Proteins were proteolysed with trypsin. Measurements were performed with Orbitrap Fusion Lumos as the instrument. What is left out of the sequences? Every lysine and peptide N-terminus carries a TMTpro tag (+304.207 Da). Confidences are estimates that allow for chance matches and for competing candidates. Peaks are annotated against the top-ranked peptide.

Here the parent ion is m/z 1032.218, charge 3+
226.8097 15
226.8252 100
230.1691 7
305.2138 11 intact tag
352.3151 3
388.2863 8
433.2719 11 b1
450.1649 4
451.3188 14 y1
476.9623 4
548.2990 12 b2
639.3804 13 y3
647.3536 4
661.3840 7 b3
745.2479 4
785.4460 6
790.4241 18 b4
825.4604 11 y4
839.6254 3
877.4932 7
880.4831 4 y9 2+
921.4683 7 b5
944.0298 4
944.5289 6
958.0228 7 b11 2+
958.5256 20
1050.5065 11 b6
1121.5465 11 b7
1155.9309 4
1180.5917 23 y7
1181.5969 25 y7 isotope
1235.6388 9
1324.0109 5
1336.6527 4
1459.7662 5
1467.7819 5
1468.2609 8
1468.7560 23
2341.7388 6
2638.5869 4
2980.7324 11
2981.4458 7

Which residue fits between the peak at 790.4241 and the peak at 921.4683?
The spacing of 131.0442 matches methionine (M), whose residue mass is 131.0405.

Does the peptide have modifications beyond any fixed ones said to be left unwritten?
No, nothing to report.

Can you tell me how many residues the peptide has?
Residue count: 18.

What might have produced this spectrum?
{"QDLEMEALTFKPEEWGMK": 0.99}

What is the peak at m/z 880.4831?
The peak at m/z 880.4831 is assigned to y9 2+, which represents the last 9 residues (FKPEEWGMK), charge 2+.